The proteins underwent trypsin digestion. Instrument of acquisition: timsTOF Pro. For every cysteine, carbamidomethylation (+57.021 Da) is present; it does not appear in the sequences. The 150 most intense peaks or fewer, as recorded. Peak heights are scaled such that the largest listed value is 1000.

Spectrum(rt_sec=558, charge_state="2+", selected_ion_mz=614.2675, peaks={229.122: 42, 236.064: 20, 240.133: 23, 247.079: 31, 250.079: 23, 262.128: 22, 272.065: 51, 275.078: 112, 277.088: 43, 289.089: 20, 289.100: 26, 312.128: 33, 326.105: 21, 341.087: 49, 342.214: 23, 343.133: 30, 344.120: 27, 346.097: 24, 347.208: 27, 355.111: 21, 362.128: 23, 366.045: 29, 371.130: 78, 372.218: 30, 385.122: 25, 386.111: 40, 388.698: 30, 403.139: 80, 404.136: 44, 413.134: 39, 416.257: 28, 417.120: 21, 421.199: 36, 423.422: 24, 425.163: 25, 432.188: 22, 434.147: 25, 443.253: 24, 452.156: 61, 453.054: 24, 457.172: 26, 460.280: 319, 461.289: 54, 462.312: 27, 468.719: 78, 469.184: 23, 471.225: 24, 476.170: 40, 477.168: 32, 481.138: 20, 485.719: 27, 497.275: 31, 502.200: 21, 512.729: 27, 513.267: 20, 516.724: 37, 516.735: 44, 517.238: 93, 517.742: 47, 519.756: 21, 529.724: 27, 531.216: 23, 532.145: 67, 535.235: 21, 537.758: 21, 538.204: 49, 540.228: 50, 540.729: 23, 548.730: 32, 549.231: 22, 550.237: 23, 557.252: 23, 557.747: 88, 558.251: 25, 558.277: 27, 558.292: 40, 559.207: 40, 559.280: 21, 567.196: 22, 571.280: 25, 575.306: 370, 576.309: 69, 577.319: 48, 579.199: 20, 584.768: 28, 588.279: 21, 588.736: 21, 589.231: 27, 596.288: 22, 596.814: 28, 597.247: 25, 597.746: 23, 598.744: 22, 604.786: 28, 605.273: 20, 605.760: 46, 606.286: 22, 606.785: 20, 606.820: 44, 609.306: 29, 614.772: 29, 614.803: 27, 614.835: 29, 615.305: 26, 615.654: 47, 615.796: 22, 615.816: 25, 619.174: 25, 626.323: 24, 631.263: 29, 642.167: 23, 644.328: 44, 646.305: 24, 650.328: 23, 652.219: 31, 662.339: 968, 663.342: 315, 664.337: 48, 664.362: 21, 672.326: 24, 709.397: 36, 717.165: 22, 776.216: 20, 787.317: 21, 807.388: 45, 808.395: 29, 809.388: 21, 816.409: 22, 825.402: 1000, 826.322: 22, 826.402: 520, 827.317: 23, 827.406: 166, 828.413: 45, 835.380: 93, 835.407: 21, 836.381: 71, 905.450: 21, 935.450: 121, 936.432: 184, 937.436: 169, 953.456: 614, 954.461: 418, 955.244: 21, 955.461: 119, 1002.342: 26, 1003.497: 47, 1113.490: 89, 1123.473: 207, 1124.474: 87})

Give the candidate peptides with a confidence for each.
NCQYSDTLAR, 0.99

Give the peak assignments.
247.079 a2, 275.078 b2, 342.214 y3-17, 385.122 b3-18, 386.111 b3-17, 403.139 b3, 443.253 y4-17, 452.156 internal-CQY, 460.280 y4, 468.719 y8-17^2+, 548.730 y9-17^2+, 549.231 y9-17^2+ 13C, 557.252 y9^2+, 558.292 y5-17, 575.306 y5, 576.309 y5 13C, 605.273 prec-18^2+, 605.760 prec-17^2+, 644.328 y6-18, 662.339 y6, 663.342 y6 13C, 807.388 y7-18, 808.395 y7-18 13C, 825.402 y7, 826.402 y7 13C, 827.406 y7 13C2, 828.413 y7 13C3, 935.450 y8-18, 936.432 y8-17, 937.436 y8-17 13C, 953.456 y8, 954.461 y8 13C, 955.461 y8 13C2, 1113.490 y9

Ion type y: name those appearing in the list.
y4, y5, y6, y7, y8 and y9.

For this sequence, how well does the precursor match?
From the calculated m/z, 614.2748, an error of -11.8 ppm follows.

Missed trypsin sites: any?
No missed sites.